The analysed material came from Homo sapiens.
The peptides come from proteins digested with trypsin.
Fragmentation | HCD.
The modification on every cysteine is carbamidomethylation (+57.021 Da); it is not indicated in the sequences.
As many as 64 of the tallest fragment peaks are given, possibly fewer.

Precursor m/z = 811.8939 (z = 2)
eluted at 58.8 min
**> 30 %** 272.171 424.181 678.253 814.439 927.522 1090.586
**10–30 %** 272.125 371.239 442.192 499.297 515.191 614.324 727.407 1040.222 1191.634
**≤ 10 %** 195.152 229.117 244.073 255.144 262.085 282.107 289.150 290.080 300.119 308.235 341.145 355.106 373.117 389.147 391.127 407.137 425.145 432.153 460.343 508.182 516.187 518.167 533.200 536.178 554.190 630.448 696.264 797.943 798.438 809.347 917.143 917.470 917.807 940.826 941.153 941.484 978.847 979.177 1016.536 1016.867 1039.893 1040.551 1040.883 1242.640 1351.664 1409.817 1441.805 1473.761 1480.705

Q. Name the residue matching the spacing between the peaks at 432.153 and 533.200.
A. A residue mass of 101.048, that of threonine (T), matches the observed gap of 101.047.

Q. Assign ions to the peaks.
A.
272.171: y2+
371.239: y3+
499.297: y4+
614.324: y5+
727.407: y6+
814.439: y7+
927.522: y8+
1090.586: y9+
1191.634: y10+
1351.664: y11+
1480.705: y12+
272.125: b2+
432.153: b3+
533.200: b4+
696.264: b5+
809.347: b6+
255.144: y2-NH3+
515.191: b4-H2O+
678.253: b5-H2O+
229.117: int(ID)
244.073: int(CT-H2O)
262.085: int(CT)
290.080: int(EC)
373.117: int(ECT-H2O)
391.127: int(ECT)
407.137: int(CTY-H2O)
425.145: int(CTY)
554.190: int(ECTY)

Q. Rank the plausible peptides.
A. (carb)-VECTYISIDQVPR 0.99

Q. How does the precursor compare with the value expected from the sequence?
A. Since the calculated m/z is 811.8958, the error works out to -2.3 ppm.

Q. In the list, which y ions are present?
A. y2, y3, y4, y5, y6, y7, y8, y9, y10, y11 and y12.